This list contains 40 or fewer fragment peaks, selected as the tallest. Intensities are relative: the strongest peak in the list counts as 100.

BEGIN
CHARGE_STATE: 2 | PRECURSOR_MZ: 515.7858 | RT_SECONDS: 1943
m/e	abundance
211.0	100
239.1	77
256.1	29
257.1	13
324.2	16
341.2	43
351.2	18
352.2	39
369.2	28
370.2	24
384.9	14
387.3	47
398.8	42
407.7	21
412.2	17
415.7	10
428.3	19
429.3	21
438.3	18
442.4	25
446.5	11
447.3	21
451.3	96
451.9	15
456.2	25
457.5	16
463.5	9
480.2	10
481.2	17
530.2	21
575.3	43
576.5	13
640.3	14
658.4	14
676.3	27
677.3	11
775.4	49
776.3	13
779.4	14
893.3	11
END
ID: VRVTPSRSE (confidence 0.99)
Elemental formula: C42H75N15O15 | Error: +0.3 ppm | Backbone bonds with an ion: 6 of 8 | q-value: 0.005 | Measured neutral mass: 1029.557 Da
Annotated peaks: 239.1 (b2-NH3) | 256.1 (b2) | 398.8 (b7 2+) | 438.3 (b4-H2O) | 442.4 (b8 2+) | 456.2 (b4) | 575.3 (y5) | 640.3 (b6) | 676.3 (y6) | 677.3 (y6 isotope) | 775.4 (y7) | 776.3 (y7 isotope) | 779.4 (b7-NH3)

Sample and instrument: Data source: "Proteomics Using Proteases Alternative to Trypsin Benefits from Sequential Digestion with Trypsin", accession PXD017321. organism=Schizosaccharomyces pombe OY26. Experimental condition: strain: oy26; material: whole cell lysate; extract: in-gel digest with GluC. Proteolysis: Glu-C. Precursors were fragmented using CID; instrument: LTQ Orbitrap Elite. Fragment masses are of low resolution, good to about 0.5 m/z.